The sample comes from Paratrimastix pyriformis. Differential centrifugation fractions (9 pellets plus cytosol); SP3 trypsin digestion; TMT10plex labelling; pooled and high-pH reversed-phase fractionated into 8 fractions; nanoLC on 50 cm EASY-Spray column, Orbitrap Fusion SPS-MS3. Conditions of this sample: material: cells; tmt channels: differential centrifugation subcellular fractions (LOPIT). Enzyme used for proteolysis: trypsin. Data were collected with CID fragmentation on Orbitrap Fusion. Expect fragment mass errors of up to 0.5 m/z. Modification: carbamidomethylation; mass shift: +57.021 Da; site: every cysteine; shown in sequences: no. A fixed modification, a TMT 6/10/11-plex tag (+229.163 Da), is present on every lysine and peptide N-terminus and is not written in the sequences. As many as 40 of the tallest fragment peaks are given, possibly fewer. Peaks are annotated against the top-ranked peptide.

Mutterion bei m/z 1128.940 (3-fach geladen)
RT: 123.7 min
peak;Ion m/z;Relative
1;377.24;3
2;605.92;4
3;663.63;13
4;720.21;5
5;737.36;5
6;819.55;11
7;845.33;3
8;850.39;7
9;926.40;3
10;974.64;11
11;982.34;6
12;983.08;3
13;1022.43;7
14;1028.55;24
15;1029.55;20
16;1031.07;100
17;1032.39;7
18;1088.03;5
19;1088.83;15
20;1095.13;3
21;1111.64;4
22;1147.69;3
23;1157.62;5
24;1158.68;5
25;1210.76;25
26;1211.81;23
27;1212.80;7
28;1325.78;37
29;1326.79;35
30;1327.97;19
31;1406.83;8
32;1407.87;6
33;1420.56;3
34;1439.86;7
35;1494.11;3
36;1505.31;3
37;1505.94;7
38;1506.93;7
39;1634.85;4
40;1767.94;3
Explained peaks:
  1028.55 y9+
  1157.62 y10+ +E
  1325.78 y12+ +PA
  663.63 y12++
  1088.03 y20++
  377.24 b1+ +F
  1111.64 b8+
  1210.76 b9+ +V
  1406.83 b11+ +PV
  1505.94 b12+ +V
  1158.68 y10+ isotope
  1211.81 b9+ isotope
  1326.79 y12+ isotope
  1506.93 b12+ isotope
Hits:
1. FPPQVQGQVPVVQGQQLPAEPQQQFAGPR | probable
Chemical formula: C150[13C]4H239N42[15N]O43; Calculated monoisotopic mass: 3383.7941 Da; Explained intensity: 43%; Cleavages seen: 8 of 28; Protein: Single-stranded TG1-3 DNA-binding protein (PAPYR_3937, A0ABQ8UKZ5); Organism: Paratrimastix pyriformis